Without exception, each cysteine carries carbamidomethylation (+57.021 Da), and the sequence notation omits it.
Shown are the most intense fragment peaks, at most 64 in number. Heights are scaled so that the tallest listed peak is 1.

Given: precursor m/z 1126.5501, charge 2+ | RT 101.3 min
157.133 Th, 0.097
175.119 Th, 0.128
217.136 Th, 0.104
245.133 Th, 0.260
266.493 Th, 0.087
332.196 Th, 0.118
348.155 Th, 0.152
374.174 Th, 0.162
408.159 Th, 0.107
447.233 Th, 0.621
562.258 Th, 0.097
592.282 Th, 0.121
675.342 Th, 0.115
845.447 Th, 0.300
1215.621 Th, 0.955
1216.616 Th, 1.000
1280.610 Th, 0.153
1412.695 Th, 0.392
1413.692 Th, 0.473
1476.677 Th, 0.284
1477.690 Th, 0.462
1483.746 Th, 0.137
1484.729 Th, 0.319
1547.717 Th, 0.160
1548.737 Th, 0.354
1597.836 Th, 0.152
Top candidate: IMEFALAGGM[Oxidation]PCIGILDSGGAR - 50% / IMEFAIAGGM[Oxidation]PCIGILDSGGAR - 50%
Mass alone cannot separate the I and L versions.
Peaks accounted for for the leading candidate:
* 175.119 = y1
* 217.136 = a2
* 245.133 = b2
* 332.196 = internal-FAL
* 348.155 = internal-EFA
* 374.174 = b3
* 408.159 = internal-MEF
* 447.233 = y5
* 562.258 = y6
* 592.282 = b5
* 675.342 = y7
* 845.447 = y9
* 1215.621 = y12
* 1216.616 = y12 13C
* 1412.695 = y15-CH4SO
* 1413.692 = y15-CH4SO 13C
* 1476.677 = y15
* 1477.690 = y15 13C
* 1547.717 = y16

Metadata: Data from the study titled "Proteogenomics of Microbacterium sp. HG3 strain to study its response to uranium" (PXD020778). The material is from Microbacterium sp. Experimental condition: strain: HG3. Proteins were subjected to digestion with trypsin. Which instrument? Q Exactive HF.